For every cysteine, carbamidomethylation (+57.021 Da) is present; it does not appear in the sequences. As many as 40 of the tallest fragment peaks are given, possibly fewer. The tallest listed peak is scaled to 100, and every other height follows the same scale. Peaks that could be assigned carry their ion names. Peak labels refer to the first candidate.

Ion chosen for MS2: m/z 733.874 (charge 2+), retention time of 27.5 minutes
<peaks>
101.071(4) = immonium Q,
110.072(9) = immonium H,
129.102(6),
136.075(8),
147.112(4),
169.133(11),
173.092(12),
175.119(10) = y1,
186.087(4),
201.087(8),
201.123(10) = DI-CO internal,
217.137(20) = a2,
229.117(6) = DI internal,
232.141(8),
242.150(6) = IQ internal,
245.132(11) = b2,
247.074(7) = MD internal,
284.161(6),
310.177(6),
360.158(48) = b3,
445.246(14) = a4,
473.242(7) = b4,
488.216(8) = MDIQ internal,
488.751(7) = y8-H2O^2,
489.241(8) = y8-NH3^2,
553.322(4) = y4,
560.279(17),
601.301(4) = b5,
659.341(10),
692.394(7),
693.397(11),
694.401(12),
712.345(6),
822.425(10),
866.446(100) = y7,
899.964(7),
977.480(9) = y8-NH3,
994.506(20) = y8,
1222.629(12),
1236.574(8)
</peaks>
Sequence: IMDIQPSELHQR
Match confidence: secure
Could also be: none in contention
Mods: none; Molecular formula: C62H103N19O20S; Monoisotopic mass: 1465.7347 Da; Intensity explained: 64%; Bond coverage: 6 of 11; Organism: Toxoplasma gondii

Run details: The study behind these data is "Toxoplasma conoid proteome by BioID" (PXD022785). Taxonomy: Toxoplasma gondii RH. Sample conditions: strain: RH Δku80 TATi; material: tachyzoites; treatment: biotin; dose: 150 µM; time: 24 h; medium: ED1 medium in human foreskin fibroblasts; extract: streptavidin pulldown. Cleavage enzyme: trypsin. The measurements were made on Q Exactive.